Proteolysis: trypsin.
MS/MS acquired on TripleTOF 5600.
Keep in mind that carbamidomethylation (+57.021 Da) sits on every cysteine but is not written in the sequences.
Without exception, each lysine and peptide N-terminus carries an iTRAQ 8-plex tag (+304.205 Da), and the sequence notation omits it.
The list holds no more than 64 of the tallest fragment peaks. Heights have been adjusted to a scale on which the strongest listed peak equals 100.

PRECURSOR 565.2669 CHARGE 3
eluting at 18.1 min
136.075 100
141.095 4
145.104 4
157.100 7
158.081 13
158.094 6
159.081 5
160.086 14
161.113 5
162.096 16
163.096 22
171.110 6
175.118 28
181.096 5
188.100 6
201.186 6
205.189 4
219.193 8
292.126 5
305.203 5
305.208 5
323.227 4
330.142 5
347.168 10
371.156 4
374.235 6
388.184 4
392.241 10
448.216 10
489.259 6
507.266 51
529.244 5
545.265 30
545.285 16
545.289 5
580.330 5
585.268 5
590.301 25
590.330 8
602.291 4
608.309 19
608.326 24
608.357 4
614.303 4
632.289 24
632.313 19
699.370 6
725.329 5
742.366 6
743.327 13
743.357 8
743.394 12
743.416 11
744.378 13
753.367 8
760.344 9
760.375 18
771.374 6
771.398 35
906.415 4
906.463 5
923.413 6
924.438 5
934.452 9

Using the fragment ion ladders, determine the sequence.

The neutral mass calculated from the precursor m/z 565.2669 and charge 3+ is 1692.779 Da.

y series from the C-terminal end, starting value H2O + H+ (19.018):
y1 175.118: +156.100 = R
y3 347.168: +172.050 = a gap consistent with D + G
y4 448.216: +101.048 = T
y5 545.265: +97.049 = P
y6 632.289: +87.024 = S
y7 760.344: +128.055 = Q
y8 923.413: +163.069 = Y
Gap between the last y ion and the whole peptide (MH+): 770.37 = an unassigned stretch

The b series is read from the N-terminus and starts from a proton (1.007):
b1 392.241: +391.234 = S with the terminal +304.21
b2 507.266: +115.025 = D
b3 608.326: +101.060 = T
b4 771.374: +163.048 = Y
b5 934.452: +163.078 = Y

Sequence with mass gaps: SDTYYQSPT[172.050 Da]R.

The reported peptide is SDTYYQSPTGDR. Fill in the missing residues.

Gap 172.050 -> GD (172.048)
Its calculated mass is 1692.790 Da, and the precursor gives 1692.779.

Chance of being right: 99%
Fragment ions: {"136.075": "Imm-Y", "507.266": "b2", "545.265": "y5", "175.118": "y1", "590.301": "b3-H2O", "608.326": "b3", "632.289": "y6", "743.327": "y7-NH3", "392.241": "b1", "448.216": "y4", "347.168": "y3", "760.344": "y7", "934.452": "b5", "753.367": "b4-H2O", "923.413": "y8", "489.259": "b2-H2O", "158.094": "y1-NH3", "771.374": "b4", "580.330": "a3", "585.268": "y10-H2O++", "305.208": "intact tag", "330.142": "y3-NH3", "292.126": "internal YQ", "371.156": "internal PTGD"}